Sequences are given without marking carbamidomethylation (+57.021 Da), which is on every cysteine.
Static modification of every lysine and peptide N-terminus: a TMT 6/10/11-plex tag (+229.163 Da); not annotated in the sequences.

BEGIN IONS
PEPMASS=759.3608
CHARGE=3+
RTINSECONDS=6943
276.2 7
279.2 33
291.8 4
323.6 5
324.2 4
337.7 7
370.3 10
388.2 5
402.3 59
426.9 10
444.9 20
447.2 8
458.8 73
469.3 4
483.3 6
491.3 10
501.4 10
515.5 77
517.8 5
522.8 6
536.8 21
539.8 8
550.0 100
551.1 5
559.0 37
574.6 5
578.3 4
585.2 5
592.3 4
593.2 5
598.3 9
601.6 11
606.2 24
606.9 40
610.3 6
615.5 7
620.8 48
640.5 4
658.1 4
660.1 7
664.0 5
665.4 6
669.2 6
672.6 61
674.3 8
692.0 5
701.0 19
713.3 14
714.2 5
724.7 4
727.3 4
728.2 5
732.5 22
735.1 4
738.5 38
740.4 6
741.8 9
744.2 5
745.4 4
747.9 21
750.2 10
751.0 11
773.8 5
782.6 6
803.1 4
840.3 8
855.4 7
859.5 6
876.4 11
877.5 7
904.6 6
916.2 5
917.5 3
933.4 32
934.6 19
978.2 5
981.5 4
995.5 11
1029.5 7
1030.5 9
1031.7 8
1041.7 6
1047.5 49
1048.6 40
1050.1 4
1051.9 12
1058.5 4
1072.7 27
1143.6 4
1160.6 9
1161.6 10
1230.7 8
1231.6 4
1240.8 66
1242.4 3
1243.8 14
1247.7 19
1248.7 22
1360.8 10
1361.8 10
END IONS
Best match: M[+15.9949]CHEILSINGYDEFFR (99%)
Theoretical neutral mass: 2275.0605 Da; Error: +0.0 ppm; Species: Paratrimastix pyriformis; Stretches of unproven order: M1-H3
Fragment ions: 469.3 = y3; 598.3 = y4; 713.3 = y5; 876.4 = y6; 933.4 = y7; 1047.5 = y8; 1160.6 = y9; 1247.7 = y10; 1360.8 = y11; 674.3 = b3; 402.3 = b4 2+; 458.8 = b5 2+; 1029.5 = b6; 515.5 = b6 2+; 559.0 = b7 2+; 672.6 = b9 2+; 701.0 = b10 2+; 782.6 = b11 2+; 840.3 = b12 2+; 904.6 = b13 2+; 978.2 = b14 2+; 1051.9 = b15 2+; 1030.5 = y8-NH3; 714.2 = y5 13C; 877.5 = y6 13C; 934.6 = y7 13C; 1048.6 = y8 13C; 1361.8 = y11 13C

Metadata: Sample source (organism): Paratrimastix pyriformis. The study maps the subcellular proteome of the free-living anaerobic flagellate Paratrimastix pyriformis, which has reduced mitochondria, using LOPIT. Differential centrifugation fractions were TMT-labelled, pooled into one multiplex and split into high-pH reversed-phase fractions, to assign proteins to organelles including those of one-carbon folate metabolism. Proteins were proteolysed with trypsin. Note that the data were acquired on Orbitrap Fusion with CID fragmentation. Fragment tolerance: 0.5 m/z.